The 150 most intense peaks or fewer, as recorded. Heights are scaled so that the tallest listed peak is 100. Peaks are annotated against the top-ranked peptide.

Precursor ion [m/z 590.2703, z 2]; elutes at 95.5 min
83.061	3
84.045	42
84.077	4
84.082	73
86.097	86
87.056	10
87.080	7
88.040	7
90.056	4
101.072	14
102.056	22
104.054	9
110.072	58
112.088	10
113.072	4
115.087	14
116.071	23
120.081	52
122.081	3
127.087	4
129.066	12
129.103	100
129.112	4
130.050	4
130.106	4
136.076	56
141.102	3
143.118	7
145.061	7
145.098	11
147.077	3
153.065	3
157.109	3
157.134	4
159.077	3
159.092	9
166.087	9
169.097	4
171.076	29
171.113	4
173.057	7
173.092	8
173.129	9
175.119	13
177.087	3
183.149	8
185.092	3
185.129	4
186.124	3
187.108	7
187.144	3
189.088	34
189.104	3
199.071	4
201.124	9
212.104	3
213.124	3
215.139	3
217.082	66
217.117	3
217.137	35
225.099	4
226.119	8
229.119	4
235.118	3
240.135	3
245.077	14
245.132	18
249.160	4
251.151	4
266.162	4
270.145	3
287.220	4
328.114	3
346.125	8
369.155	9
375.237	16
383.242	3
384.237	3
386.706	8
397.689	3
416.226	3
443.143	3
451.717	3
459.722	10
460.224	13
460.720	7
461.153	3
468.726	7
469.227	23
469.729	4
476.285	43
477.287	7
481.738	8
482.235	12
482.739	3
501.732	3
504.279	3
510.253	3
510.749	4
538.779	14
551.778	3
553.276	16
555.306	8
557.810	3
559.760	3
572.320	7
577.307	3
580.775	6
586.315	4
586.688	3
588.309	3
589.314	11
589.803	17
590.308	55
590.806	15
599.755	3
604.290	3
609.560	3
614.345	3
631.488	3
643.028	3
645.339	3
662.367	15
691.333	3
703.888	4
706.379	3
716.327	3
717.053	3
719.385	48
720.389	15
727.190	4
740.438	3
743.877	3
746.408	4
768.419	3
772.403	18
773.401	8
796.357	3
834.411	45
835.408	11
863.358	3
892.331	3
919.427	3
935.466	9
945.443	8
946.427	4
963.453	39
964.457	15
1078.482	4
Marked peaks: {"84.045": "immonium E-H2O", "88.040": "immonium D", "102.056": "immonium E", "112.088": "immonium R-NH3", "129.112": "immonium R", "157.109": "y1-H2O", "159.092": "immonium W", "175.119": "y1", "189.088": "a2", "199.071": "b2-H2O", "217.082": "b2", "328.114": "b3-H2O", "346.125": "b3", "375.237": "y3", "443.143": "b4-H2O", "461.153": "b4", "476.285": "y4", "477.287": "y4 M+1", "482.235": "y8²⁺", "482.739": "y8²⁺ M+1", "645.339": "y5-NH3", "662.367": "y5", "719.385": "y6", "720.389": "y6 M+1", "834.411": "y7", "835.408": "y7 M+1", "945.443": "y8-H2O", "946.427": "y8-NH3", "963.453": "y8", "964.457": "y8 M+1", "1078.482": "y9"}
Sequence: TDEDGWTTVR
Confidence in the match: firm
Molecular formula: C49H74N14O20
Error: +4.8 ppm
Matched intensity: 30%
Organism: Homo sapiens
Order taken from the database: T8-V9

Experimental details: This sample is of Homo sapiens origin. Conditions of this sample: material: glioblastoma cell line cells. Fragmentation = HCD.